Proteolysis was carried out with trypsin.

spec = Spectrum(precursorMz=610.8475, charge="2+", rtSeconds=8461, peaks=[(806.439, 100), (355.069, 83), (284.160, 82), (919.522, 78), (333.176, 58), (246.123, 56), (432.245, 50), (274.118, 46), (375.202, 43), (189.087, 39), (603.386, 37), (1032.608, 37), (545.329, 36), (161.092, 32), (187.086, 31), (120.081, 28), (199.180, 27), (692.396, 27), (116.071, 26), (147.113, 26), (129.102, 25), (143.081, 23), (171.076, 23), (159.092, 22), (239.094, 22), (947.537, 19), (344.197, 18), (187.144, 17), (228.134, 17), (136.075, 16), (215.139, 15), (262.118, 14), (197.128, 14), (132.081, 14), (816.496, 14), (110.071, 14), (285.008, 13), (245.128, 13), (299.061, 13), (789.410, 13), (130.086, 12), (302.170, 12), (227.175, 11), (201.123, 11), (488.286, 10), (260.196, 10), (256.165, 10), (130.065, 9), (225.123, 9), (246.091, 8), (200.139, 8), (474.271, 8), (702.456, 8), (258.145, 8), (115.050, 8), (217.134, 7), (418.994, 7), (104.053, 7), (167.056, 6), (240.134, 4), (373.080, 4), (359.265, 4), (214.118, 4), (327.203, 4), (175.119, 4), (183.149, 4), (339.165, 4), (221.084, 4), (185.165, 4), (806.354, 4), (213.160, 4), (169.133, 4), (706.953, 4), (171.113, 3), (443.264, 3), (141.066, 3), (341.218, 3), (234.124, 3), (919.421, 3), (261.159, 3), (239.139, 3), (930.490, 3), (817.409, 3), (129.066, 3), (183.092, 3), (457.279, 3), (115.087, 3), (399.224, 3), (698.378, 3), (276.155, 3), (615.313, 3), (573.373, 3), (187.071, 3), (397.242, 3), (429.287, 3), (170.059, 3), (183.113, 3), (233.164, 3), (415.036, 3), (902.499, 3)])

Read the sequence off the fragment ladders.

The uncharged mass of the precursor at m/z 610.8475 (2+) is 1219.680 Da.

We read the y series from the C-terminus, starting from water plus a proton (19.018):
y1 147.113: +128.095 = K
y2 276.155: +129.042 = E
y3 333.176: +57.021 = G
y4 432.245: +99.069 = V
y5 545.329: +113.084 = L/I
y6 692.396: +147.067 = F
y7 806.439: +114.043 = N
y8 919.522: +113.083 = L/I
y9 1032.608: +113.086 = L/I
Mass difference, last y ion to MH+: 188.08 = a gap that fits G + M, or S + T (order open)

For the b series, read from the N-terminus and start from a proton (1.007):
b2 189.087: +188.080 = a gap that fits G + M, or S + T (order open)
b3 302.170: +113.083 = L/I

Partial sequence: [188.080]LLNFLVGEK. Read L as L or I.

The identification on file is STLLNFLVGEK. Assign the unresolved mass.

188.080 = ST (calculated 188.080)
Total: 1219.681 Da calculated, 1219.680 Da from the precursor.

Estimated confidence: almost certain, 99%
Peaks accounted for:
- y1, 147.113
- y2, 276.155
- y3, 333.176
- y4, 432.245
- y5, 545.329
- y6, 692.396
- y7, 806.439
- y8, 919.522
- y9, 1032.608
- b2, 189.087
- b3, 302.170
- y1-H2O, 129.102
- y1-NH3, 130.086
- y2-H2O, 258.145
- y7-NH3, 789.410
- y8-NH3, 902.499
- b2-H2O, 171.076
- b3-H2O, 284.160
- b4-H2O, 397.242
- a2, 161.092
- int. LV-CO, 185.165
- int. GE, 187.071
- int. TL-CO, 187.144
- int. TL-H2O, 197.128
- int. LL-CO, 199.180
- int. LN-CO, 200.139
- int. LV, 213.160
- int. TL, 215.139
- int. LL, 227.175
- int. LN, 228.134
- int. FL-CO, 233.164
- int. NF-CO, 234.124
- int. FL, 261.159
- int. NF, 262.118
- int. LLN, 341.218
- int. LNF, 375.202
- int. LVGE, 399.224
- int. NFLV, 474.271
- int. LLNF, 488.286
- imm F, 120.081